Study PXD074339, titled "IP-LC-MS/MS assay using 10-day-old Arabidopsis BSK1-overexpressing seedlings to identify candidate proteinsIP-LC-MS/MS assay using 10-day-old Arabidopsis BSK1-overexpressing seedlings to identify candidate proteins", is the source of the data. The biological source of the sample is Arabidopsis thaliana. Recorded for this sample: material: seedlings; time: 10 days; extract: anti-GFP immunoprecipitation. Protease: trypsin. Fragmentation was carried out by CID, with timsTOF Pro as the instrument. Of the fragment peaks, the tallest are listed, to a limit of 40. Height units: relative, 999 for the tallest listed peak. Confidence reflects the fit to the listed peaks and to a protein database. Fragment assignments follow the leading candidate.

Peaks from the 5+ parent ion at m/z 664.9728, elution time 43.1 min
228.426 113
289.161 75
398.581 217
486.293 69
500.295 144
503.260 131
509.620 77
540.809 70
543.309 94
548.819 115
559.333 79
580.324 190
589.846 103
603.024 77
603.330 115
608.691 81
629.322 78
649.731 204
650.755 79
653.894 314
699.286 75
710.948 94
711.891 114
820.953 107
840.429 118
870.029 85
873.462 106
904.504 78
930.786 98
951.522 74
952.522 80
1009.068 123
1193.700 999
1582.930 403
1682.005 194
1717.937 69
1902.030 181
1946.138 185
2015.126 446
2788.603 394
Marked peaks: {"y8^2": 500.295, "y9^2": 548.819, "y10": 1193.700, "y11^2": 653.894, "y13": 1582.930, "y14": 1682.005, "y24": 2788.603, "b7": 873.462, "b15^3": 580.324, "b16": 1902.030, "b16^2": 951.522, "b17": 2015.126}
Proposed peptide: (cam)-FISKPNEVHKHPPAVYLLPPAREQLNLR
Confidence: long shot
Alternatives: FISK(cam)PNEVHKHPPAVYLLPPAREQLNLR (long shot)
The fragments leave the site open.